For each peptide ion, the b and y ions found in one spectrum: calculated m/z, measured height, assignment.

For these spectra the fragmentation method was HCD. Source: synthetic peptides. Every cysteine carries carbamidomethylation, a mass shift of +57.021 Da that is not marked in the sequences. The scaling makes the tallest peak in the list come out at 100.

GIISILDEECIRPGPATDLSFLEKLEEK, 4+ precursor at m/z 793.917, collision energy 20
147.1128	1	y1
171.1128	11	b2
276.1554	2	y2
284.1969	18	b3
371.2289	13	b4
484.3130	10	b5
518.2820	1	y4
518.2897	1	y8^2
591.9805	1	y16^3
597.3970	6	b6
618.3477	1	y10^2
644.0142	3	y17^3
646.3770	1	y5
681.7089	1	y18^3
700.3661	3	b12^2
712.4240	2	b7
735.0524	4	y19^3
761.9036	1	y13^2
775.4196	2	y6
778.0667	7	y20^3
810.4300	2	y14^2
821.0808	9	y21^3
841.4666	1	b8
859.4232	49	y22^3
887.4671	9	y16^2
897.1178	100	y23^3
934.8125	26	y24^3
963.8232	76	y25^3
966.5037	2	b26^3
969.4855	1	b18^2
970.5092	1	b9
1001.5179	20	y26^3
1102.0750	1	y19^2
1288.6311	1	y22^2

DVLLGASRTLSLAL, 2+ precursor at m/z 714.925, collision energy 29
132.1019	54	y1
203.1390	48	y2
215.1026	71	b2
328.1867	100	b3
441.2708	28	b4
498.2922	9	b5
557.3168	22	b11^2
649.3774	15	b13^2
860.5200	24	y8
931.5571	13	y9
988.5786	95	y10
1026.5942	21	b10
1101.6626	32	y11
1113.6262	44	b11
1226.7103	27	b12

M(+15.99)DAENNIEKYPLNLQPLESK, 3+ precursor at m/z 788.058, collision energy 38
147.1128	23	y1
234.1448	38	y2
263.0696	56	b2
334.1067	35	b3
363.1874	19	y3
463.1493	9	b4
476.2715	11	y4
573.3243	100	y5
691.2352	7	b6
701.3828	5	y6
804.3193	4	b7
814.4669	5	y7
928.5098	9	y8
1138.6466	16	y10

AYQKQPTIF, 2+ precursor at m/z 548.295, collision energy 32
166.0863	100	y1
235.1077	44	b2
279.1703	56	y2
358.6899	3	b6^2
363.1663	26	b3
367.2158	5	y6^2
409.2138	11	b7^2
477.2708	65	y4
491.2613	16	b4
512.7767	2	y8^2
605.3293	13	y5
619.3198	72	b5
716.3726	4	b6
733.4243	41	y6
817.4203	40	b7
861.4828	25	y7
930.5043	14	b8

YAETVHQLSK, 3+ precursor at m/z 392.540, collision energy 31
147.1128	65	y1
234.1448	60	y2
235.1077	29	b2
306.6768	48	y5^2
347.2289	18	y3
356.2110	18	y6^2
406.7349	56	y7^2
471.2562	28	y8^2
475.2875	43	y4
506.7747	58	y9^2
612.3464	100	y5
711.4148	28	y6
812.4625	45	y7

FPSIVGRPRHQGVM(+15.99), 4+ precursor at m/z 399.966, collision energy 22
166.0532	23	y1
245.1284	4	b2
265.1216	1	y2
383.2209	1	b10^3
384.8734	1	y10^3
422.5680	1	y11^3
425.9072	1	b11^3
444.9143	11	b12^3
445.2445	8	b4
450.2017	1	y4
451.5787	11	y12^3
477.9371	31	b13^3
483.9296	100	y13^3
498.7614	3	y8^2
527.2722	4	y9^2
576.8064	14	y10^2
633.3484	9	y11^2
666.8678	7	b12^2
676.8644	14	y12^2

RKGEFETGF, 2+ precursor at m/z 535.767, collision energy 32
166.0863	88	y1
223.1077	80	y2
236.1373	1	b4^2
285.2033	5	b2
309.6715	6	b5^2
324.1554	27	y3
342.2248	3	b3
374.1928	11	b6^2
424.7167	31	b7^2
453.2274	34	b8^2
471.2674	26	b4
618.3358	25	b5
747.3784	100	b6
848.4261	38	b7
905.4476	43	b8

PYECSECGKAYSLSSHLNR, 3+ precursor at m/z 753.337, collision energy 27
261.1234	100	b2
289.1619	20	y2
390.1660	56	b3
402.2459	29	y3
538.7778	16	y9^2
539.3049	25	y4
550.1966	24	b4
591.7313	27	b10^2
626.3369	33	y5
713.3689	100	y6
766.2712	16	b6
826.4530	38	y7
854.9072	25	y15^2
913.4850	93	y8
999.4438	47	y17^2
1076.5483	55	y9
1147.5854	45	y10

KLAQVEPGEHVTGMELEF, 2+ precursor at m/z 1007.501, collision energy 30
166.0863	3	y1
242.1863	7	b2
295.1288	5	y2
313.2234	9	b3
408.2129	4	y3
441.2820	6	b4
537.2555	2	y4
540.3504	18	b5
545.2880	30	b10^2
594.8222	16	b11^2
645.3461	17	b12^2
668.2960	1	y5
669.3930	40	b6
673.8568	38	b13^2
739.3770	25	b14^2
766.4457	2	b7
803.8983	100	b15^2
823.4672	1	b8
826.3651	6	y7
860.4404	56	b16^2
924.9617	51	b17^2
952.5098	15	b9
1062.4924	6	y9
1089.5687	13	b10
1188.6372	18	b11
1248.5565	2	y11
1289.6848	6	b12
1345.6093	20	y12
1474.6519	2	y13

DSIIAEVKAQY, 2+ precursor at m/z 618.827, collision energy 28
182.0812	16	y1
203.0663	9	b2
310.1397	3	y2
316.1503	57	b3
381.1768	2	y3
428.7424	1	b8^2
429.2344	21	b4
461.2556	3	y8^2
500.2715	7	b5
509.2718	23	y4
517.7977	1	y9^2
528.2902	1	b10^2
608.3402	23	y5
629.3141	6	b6
728.3825	4	b7
737.3828	36	y6
808.4199	100	y7
921.5040	55	y8
927.5146	7	b9
1034.5880	2	y9
1055.5731	10	b10